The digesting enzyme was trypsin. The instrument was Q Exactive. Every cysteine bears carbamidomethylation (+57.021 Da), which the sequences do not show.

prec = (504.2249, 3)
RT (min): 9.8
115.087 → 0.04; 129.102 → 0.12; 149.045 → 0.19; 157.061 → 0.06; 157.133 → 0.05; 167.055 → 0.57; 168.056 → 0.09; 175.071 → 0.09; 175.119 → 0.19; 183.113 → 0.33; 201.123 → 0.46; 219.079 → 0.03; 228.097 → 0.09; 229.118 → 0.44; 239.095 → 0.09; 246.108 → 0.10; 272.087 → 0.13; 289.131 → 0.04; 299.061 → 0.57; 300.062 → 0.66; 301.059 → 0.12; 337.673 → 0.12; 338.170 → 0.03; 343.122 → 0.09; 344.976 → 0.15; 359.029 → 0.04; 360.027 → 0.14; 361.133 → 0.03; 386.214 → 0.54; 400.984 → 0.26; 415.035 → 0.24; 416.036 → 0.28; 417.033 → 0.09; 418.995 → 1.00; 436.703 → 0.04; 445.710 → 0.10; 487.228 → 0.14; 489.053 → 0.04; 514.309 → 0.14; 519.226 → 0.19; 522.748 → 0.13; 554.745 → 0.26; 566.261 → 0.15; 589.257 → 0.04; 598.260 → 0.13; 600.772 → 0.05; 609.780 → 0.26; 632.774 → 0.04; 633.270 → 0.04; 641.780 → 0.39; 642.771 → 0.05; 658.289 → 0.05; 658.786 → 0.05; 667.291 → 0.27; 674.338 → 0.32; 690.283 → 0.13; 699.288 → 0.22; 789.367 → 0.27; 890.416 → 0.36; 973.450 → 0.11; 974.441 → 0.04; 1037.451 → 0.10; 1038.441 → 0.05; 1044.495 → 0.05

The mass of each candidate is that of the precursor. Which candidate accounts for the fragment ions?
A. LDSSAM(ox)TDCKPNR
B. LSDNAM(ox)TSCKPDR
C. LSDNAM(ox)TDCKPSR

A, sequence LDSSAM(ox)TDCKPNR. Matched b and y ions per candidate: 15 for A, 5 for B and 4 for C.

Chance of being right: 0.99
Peak assignments: 175.12 (y1); 386.21 (y3); 514.31 (y4); 674.34 (y5); 337.67 (y5++); 789.37 (y6); 890.42 (y7); 445.71 (y7++); 1037.45 (y8); 519.23 (y8++); 554.75 (y9++); 598.26 (y10++); 641.78 (y11++); 699.29 (y12++); 229.12 (b2); 436.70 (y7-H2O++); 973.45 (y8-CH4SO); 487.23 (y8-CH4SO++); 522.75 (y9-CH4SO++); 566.26 (y10-CH4SO++); 589.26 (y10-H2O++); 609.78 (y11-CH4SO++); 632.77 (y11-H2O++); 633.27 (y11-NH3++); 667.29 (y12-CH4SO++); 690.28 (y12-H2O++); 201.12 (a2); 228.10 (internal SSA-H2O); 246.11 (internal SSA); 361.13 (internal DSSA)